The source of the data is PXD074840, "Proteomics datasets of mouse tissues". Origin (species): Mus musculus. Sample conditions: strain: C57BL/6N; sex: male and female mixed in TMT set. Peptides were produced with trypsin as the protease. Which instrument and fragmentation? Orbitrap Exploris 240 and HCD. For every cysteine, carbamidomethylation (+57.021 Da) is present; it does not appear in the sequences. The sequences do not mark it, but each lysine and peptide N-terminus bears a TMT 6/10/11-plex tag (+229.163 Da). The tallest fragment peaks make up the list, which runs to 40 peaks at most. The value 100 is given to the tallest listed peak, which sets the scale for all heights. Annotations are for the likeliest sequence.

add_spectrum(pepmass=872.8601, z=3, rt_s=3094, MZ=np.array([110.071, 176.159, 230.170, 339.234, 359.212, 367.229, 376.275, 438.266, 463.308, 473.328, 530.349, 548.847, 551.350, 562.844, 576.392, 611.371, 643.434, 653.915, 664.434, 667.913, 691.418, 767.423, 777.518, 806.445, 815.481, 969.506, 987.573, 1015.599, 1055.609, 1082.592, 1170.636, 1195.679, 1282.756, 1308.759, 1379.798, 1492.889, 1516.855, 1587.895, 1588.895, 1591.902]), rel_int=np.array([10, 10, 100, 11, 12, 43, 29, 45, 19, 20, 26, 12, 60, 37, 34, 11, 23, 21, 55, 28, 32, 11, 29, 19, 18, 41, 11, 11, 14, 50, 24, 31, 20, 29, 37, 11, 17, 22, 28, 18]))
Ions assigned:
y1 +K: 376.275
y2 +P: 473.328
y3 +G: 530.349
y4 +I: 643.434
y6 +GD: 815.481
y8 +TV: 1015.599
y11 +PGI: 1282.756
y13 +PL: 1492.889
b1 +E: 359.212
b5: 767.423
b6^2+ +K: 562.844
b7^2+ +P: 611.371
b8^2+ +L: 667.913
b15^2+: 987.573
imm(H): 110.071
intact tag: 230.170
Call: EIGTHKPLPGITVGDIGPK
Assignment confidence: 99%
Next best: none in contention
Elemental formula: C111[13C]12H205N26[15N]3O32
Monoisotopic mass: 2615.5619 Da
Error: -1.3 ppm
Matched intensity: 35%
Bonds covered: 11 of 18
Observed mass: 2615.558 Da
Likely also present: HALIIYDDLSK, 2+, precursor 873.51. Ions: b2 438.266, y2 463.308, b3 551.350, y3 576.392, b4 664.434, y4 691.418, b5 777.518, y5 806.445, y6 969.506, b7 1055.609, y7 1082.592, b8 1170.636, y8 1195.679, y9 1308.759, y10 1379.798